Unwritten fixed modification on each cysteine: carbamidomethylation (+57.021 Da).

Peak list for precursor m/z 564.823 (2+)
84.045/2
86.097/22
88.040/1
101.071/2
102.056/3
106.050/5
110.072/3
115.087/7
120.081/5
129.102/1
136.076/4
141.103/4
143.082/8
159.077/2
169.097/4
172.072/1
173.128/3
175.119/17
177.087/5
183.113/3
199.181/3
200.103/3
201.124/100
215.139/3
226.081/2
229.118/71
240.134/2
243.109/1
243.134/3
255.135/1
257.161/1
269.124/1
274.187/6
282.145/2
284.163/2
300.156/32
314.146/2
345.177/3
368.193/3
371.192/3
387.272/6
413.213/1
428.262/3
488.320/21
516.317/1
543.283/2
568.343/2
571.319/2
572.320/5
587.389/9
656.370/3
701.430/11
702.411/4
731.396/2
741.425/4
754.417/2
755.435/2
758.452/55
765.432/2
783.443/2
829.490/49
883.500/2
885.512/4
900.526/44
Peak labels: 175.12 (y1+ +R), 274.19 (y2+ +V), 387.27 (y3+ +L), 488.32 (y4+ +T), 587.39 (y5+ +V), 701.43 (y6+ +N), 758.45 (y7+ +G), 829.49 (y8+ +A), 900.53 (y9+ +A), 229.12 (b2+ +DL), 300.16 (b3+ +A), 371.19 (b4+ +A), 257.16 (y2-NH3+), 741.43 (y7-NH3+), 883.50 (y9-NH3+), 282.15 (b3-H2O+), 88.04 (a1+), 201.12 (a2+), 115.09 (AA-CO internal), 143.08 (AA internal), 172.07 (GN internal), 200.10 (AAG internal), 215.14 (TL internal), 243.11 (AGN internal), 314.15 (AAGN internal), 86.10 (immonium L/I)
Rank 1: DLAAGNVTLVR
P(correct): 0.99
Formula: C48H85N15O16 | Explained intensity: 82% | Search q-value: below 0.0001 | Organism: Frankia alni | Neutral mass: 1127.631 Da | Residues whose order the peaks leave open: D1-L2

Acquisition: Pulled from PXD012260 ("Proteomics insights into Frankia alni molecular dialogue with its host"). Source species: Frankia alni ACN14a. Recorded for this sample: strain: ACN14a. The sample was digested using trypsin. The experiment used Q Exactive as its mass spectrometer.